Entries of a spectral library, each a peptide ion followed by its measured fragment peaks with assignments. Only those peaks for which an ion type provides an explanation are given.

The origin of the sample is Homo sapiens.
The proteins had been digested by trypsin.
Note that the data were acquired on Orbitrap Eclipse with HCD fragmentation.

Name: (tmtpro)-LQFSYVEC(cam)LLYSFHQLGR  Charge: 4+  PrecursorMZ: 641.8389
136.076  100 (immonium Y)
546.358  94 (b2+)
418.299  82 (b1+)
120.081  67 (immonium F)
1008.509  51 (y8+ M+1)
1007.506  48 (y8+)
844.443  46 (y7+)
762.448  36 (b4-H2O+)
1121.592  31 (y9+ M+1)
246.127  29 (int(C(cam)L-CO))
780.459  28 (b4+)
610.342  25 (y5+)
693.427  25 (b3+)
1120.590  23 (y9+)
290.081  23 (int(EC(cam)))
305.215  19 (whole tag)
390.304  19 (a1+)
223.108  17 (int(SY-CO))
473.283  17 (y4+)
757.411  17 (y6+)
272.070  16 (int(EC(cam)-H2O))
235.144  14 (int(YV-CO))
274.122  14 (int(C(cam)L))
1234.677  13 (y10+ M+1)
232.140  13 (y2+)
345.224  12 (y3+)
403.165  11 (int(EC(cam)L))
110.071  11 (immonium H)
385.154  11 (int(EC(cam)L-H2O))
175.119  11 (y1+)
389.149  10 (int(VEC(cam)))
387.206  10 (int(C(cam)LL))
266.125  10 (int(HQ))
1233.673  9 (y10+)
943.522  9 (b5+)
518.363  9 (a2+)
305.675  9 (y5++)
251.103  8 (int(SY))
925.511  8 (b5-H2O+)
665.432  8 (a3+)
229.118  7 (int(VE))
201.123  7 (int(VE-CO))
285.135  6 (int(FH))
372.167  6 (int(SFH))
500.226  6 (int(SFHQ))
504.257  6 (y8++)
915.527  5 (a5+)
263.139  5 (int(YV))
Assignment confidence: very high, 99%

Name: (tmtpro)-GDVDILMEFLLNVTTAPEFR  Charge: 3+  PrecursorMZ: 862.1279
804.442  100 (b5+)
691.358  93 (b4+)
175.119  84 (y1+)
120.081  73 (immonium F)
917.526  69 (b6+)
322.187  38 (y2+)
821.414  29 (y7+)
1034.524  24 (y9+)
548.283  24 (y4+)
531.256  16 (y4-NH3+)
1147.607  14 (y10+)
1177.608  14 (b8+)
619.318  14 (y5+)
920.483  13 (y8+)
305.214  12 (whole tag)
Assignment confidence: very high, 99%

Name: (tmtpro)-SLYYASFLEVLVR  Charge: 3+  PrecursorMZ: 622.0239
668.394  100 (b3+)
136.076  90 (immonium Y)
505.331  52 (b2+)
615.382  39 (y5+)
728.466  37 (y6+)
120.081  34 (immonium F)
962.566  28 (y8+)
486.340  26 (y4+)
831.457  23 (b4+)
392.247  23 (b1+)
175.119  22 (y1+)
971.515  20 (b6-H2O+)
640.399  18 (a3+)
875.534  17 (y7+)
207.113  13 (int(YA-CO))
1033.603  13 (y9+)
387.271  10 (y3+)
342.202  9 (int(LEV))
477.336  9 (a2+)
902.494  9 (b5+)
274.187  9 (y2+)
243.134  9 (int(LE))
803.463  8 (a4+)
989.526  7 (b6+)
235.108  7 (int(YA))
257.161  6 (y2-NH3+)
213.160  6 (int(VL))
487.320  6 (b2-H2O+)
229.118  5 (int(EV))
233.165  5 (int(FL-CO))
370.245  5 (y3-NH3+)
390.202  4 (int(FLE))
261.160  4 (int(FL))
185.165  4 (int(VL-CO))
1196.664  4 (y10+)
305.214  3 (whole tag)
597.371  3 (y5-H2O+)
1015.592  3 (y9-H2O+)
158.092  3 (y1-NH3+)
477.234  3 (int(SFLE))
215.139  3 (int(LE-CO))
201.123  3 (int(EV-CO))
348.192  2 (int(SFL))
364.251  2 (a1+)
944.556  2 (y8-H2O+)
650.384  2 (b3-H2O+)
Assignment confidence: very high, 99%